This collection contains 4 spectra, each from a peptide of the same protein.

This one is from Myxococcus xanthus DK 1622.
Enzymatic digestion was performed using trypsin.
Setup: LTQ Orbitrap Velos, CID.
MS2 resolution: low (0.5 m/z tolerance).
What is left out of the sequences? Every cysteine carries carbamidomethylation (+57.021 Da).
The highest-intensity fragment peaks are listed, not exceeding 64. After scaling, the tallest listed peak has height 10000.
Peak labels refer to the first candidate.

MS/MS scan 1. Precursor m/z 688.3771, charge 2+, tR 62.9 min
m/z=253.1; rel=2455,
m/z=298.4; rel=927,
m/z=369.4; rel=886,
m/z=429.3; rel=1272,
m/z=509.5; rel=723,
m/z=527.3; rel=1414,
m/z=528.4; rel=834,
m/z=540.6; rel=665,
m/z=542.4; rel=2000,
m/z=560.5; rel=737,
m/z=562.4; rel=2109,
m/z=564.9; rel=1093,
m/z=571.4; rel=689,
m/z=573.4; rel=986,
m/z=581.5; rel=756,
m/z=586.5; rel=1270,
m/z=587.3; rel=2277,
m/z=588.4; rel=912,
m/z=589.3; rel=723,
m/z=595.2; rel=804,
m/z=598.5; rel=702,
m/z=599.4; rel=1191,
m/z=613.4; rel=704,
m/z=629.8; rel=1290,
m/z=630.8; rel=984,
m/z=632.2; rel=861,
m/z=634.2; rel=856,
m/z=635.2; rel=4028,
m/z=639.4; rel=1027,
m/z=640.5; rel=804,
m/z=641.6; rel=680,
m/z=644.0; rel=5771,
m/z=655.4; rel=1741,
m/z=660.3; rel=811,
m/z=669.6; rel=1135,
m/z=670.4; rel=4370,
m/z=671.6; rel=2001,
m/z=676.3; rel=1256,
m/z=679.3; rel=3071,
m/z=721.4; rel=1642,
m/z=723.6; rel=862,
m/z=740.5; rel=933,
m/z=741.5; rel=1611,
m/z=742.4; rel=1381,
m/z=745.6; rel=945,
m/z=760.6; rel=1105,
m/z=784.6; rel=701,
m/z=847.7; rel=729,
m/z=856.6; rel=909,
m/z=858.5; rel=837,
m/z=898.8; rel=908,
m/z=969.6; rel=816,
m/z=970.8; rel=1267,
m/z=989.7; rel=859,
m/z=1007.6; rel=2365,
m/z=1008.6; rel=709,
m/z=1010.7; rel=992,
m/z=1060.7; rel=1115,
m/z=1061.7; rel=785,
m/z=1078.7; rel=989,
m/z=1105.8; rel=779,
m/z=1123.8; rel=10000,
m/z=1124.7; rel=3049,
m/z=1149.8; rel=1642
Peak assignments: 1123.8 is b11; 644.0 is b12^2; 679.3 is p-H2O^2; 1124.7 is b11 isotope; 253.1 is y2; 1007.6 is y9; 655.4 is b7; 721.4 is y6; 1149.8 is y11; 527.3 is b6; 1010.7 is b10; 1078.7 is y10; 298.4 is b3; 369.4 is b4; 1105.8 is b11-H2O; 1008.6 is y9 isotope
Interpretation: LLAAGTKPEELYA (prob. 99%)

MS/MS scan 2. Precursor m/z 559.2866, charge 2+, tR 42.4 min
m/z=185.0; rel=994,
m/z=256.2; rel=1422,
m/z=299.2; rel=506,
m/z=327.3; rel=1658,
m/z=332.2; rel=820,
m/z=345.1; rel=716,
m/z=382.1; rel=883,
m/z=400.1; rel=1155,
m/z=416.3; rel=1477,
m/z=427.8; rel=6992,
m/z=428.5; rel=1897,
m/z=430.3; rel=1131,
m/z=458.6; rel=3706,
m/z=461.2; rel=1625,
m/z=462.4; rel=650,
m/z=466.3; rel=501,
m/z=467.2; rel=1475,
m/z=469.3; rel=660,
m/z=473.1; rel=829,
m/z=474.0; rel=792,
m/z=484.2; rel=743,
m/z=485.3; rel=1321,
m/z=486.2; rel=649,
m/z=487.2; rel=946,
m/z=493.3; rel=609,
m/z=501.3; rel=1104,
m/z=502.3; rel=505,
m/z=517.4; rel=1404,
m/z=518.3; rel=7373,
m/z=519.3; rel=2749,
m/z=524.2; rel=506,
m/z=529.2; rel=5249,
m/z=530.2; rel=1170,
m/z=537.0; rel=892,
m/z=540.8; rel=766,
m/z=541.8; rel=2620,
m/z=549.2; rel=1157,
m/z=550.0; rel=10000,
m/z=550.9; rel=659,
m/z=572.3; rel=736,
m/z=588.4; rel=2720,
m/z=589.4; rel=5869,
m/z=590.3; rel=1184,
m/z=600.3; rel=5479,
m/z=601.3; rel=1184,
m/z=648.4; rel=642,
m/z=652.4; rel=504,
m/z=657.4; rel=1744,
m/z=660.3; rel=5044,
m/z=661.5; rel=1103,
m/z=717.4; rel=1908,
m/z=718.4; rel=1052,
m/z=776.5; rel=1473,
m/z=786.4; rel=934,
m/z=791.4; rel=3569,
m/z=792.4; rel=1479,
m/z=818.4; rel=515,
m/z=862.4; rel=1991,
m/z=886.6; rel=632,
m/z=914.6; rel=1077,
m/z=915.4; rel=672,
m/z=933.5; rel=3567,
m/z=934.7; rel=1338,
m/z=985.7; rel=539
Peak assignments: 550.0 is p-H2O^2; 518.3 is y5; 589.4 is y6; 600.3 is b7; 529.2 is b6; 660.3 is y7; 791.4 is y8; 933.5 is y10; 519.3 is y5 isotope; 862.4 is y9; 657.4 is b8; 327.3 is b4; 461.2 is y4; 792.4 is y8 isotope; 467.2 is y10^2; 256.2 is b3; 934.7 is y10 isotope; 590.3 is y6 isotope; 601.3 is b7 isotope; 530.2 is b6 isotope; 430.3 is a5; 501.3 is y5-NH3 or a6; 914.6 is b10; 185.0 is b2; 786.4 is b9; 332.2 is y3; 886.6 is a10; 299.2 is a4
Interpretation: AIAAMAAGEQGK (prob. 99%)

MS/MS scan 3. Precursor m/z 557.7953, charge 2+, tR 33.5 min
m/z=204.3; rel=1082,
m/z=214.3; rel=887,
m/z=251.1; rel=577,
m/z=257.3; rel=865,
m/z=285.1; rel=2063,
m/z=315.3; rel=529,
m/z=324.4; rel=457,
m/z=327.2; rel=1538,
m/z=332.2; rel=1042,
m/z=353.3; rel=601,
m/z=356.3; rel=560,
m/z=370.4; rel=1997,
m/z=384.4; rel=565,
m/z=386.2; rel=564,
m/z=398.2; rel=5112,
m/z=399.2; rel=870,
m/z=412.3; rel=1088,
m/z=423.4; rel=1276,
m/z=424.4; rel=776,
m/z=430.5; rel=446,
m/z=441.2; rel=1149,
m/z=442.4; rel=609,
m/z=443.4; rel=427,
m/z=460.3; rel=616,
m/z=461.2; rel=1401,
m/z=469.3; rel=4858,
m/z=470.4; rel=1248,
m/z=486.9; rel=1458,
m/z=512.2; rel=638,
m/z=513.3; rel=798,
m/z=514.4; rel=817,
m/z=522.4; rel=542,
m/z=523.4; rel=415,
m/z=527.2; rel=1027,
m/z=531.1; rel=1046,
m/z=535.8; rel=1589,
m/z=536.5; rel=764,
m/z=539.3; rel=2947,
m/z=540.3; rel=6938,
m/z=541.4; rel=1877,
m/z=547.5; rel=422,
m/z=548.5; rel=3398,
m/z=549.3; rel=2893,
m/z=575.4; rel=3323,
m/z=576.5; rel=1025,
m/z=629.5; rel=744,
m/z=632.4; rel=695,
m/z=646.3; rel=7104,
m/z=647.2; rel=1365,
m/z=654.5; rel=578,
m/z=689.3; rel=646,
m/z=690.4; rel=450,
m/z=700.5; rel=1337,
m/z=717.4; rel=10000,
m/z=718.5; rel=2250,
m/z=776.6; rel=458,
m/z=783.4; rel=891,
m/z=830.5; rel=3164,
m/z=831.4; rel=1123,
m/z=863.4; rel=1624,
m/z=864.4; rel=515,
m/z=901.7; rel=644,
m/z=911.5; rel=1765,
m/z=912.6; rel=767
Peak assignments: 717.4 is y7; 646.3 is y6; 540.3 is b7; 398.2 is b5; 469.3 is b6; 548.5 is p-H2O^2; 575.4 is y5; 830.5 is y8; 718.5 is y7 isotope; 285.1 is b4; 541.4 is b7 isotope; 911.5 is b10; 486.9 is y10^2; 461.2 is y4; 647.2 is y6 isotope; 470.4 is b6 isotope; 831.4 is y8 isotope; 204.3 is y2; 332.2 is y3; 576.5 is y5 isotope; 783.4 is b9; 214.3 is b3; 399.2 is b5 isotope; 912.6 is b10 isotope
Interpretation: AAAALAANEQGK (prob. 99%)

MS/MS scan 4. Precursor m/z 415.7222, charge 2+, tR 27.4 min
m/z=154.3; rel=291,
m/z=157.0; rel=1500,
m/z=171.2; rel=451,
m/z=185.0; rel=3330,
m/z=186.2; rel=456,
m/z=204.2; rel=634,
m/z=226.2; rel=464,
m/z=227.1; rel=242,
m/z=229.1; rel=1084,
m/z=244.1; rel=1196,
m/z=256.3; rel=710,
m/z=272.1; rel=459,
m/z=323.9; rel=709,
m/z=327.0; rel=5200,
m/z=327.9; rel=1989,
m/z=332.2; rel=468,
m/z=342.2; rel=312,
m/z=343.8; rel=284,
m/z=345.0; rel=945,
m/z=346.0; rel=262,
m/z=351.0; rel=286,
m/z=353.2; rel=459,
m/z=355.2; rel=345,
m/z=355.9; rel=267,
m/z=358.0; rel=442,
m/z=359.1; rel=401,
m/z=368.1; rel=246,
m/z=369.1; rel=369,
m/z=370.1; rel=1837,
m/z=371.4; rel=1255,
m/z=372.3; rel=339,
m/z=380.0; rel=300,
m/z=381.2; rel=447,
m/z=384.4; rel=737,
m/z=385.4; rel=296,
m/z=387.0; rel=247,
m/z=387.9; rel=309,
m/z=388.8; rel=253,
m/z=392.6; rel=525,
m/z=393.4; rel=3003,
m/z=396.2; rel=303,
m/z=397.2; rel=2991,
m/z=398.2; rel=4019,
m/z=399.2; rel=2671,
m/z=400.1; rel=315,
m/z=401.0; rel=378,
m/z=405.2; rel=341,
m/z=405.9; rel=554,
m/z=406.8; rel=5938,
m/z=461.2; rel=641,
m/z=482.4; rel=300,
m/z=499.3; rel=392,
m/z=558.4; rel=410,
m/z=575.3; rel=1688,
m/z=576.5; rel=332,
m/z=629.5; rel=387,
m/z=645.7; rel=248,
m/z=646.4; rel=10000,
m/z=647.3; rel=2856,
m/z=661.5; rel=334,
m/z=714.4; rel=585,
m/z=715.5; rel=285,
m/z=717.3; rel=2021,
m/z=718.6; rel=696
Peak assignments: 646.4 is y6; 406.8 is p-H2O^2; 185.0 is b2; 647.3 is y6 isotope; 717.3 is y7; 370.1 is b4; 575.3 is y5; 157.0 is a2; 256.3 is b3; 461.2 is y4; 204.2 is y2; 332.2 is y3; 353.2 is b4-NH3; 499.3 is b5
Interpretation: LAANEQGK (prob. 99%)

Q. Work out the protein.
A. DSBA-like thioredoxin domain protein (MXAN_3206, Q1D7G6).

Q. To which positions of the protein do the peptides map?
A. AIAAMAAGEQGK (18-29), LLAAGTKPEELYA (334-346), AAAALAANEQGK (440-451), LAANEQGK (444-451).

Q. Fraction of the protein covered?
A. The peptides cover 37 of the 551 residues, i.e. 7%.